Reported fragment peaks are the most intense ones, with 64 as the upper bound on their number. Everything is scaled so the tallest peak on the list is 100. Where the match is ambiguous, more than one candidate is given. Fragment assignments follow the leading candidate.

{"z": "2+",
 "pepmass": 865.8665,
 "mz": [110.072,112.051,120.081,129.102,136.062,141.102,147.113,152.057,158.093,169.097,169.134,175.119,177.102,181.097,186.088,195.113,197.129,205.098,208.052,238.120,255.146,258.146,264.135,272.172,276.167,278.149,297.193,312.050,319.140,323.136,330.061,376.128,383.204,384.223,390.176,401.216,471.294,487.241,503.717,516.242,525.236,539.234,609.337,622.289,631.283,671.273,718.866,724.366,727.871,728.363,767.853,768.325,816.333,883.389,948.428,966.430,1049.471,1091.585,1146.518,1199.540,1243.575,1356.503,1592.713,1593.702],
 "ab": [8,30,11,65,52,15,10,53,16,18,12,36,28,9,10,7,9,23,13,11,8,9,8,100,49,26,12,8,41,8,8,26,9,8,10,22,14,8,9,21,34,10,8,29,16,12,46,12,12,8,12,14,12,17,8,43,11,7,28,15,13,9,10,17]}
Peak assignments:
y1: 175.12
y2: 272.17
y3: 401.22
y4: 516.24
y6: 768.33
y8: 966.43
y11^2: 671.27
b2: 205.10
b3: 319.14
b4: 390.18
y1-NH3: 158.09
y2-NH3: 255.15
y3-H2O: 383.20
y8-H2O: 948.43
y9-H3PO4: 1049.47
y9-H3PO4^2: 525.24
y10-H3PO4: 1146.52
y11-H3PO4: 1243.58
y11-H3PO4^2: 622.29
a2: 177.10
AP-CO internal: 141.10
AP internal: 169.10
NA internal: 186.09
PP internal: 195.11
PPT(ph) internal: 376.13
H immonium: 110.07
F immonium: 120.08
Leading candidate: GFNAPPT(ph)PTHDDEPR [highly likely]
Modified residues: phosphorylation on T7
Calculated mass: 1729.7097 Da
Cleavages seen: 9 of 14
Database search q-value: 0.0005
Source protein: Tat pathway signal sequence (NCU06980, Q7SAH0)
Position in protein: 13-27
Organism: Neurospora crassa
Neutral mass: 1729.718 Da
Order not shown by the fragments: G1-F2, P5-T7, P8-T9, H10-D11

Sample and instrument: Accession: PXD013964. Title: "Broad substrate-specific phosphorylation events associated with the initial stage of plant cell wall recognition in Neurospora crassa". The sample was sourced from Neurospora crassa. Sample conditions: strain: FGSC 2489; genotype: wild type; medium: Vogel's salts, pre-grown on 2% sucrose; treatment: glucomannodextrins; dose: 2 mM; time: 2 minute; extract: IMAC phosphopeptide enrichment. The proteins underwent trypsin digestion. The data come from Q Exactive.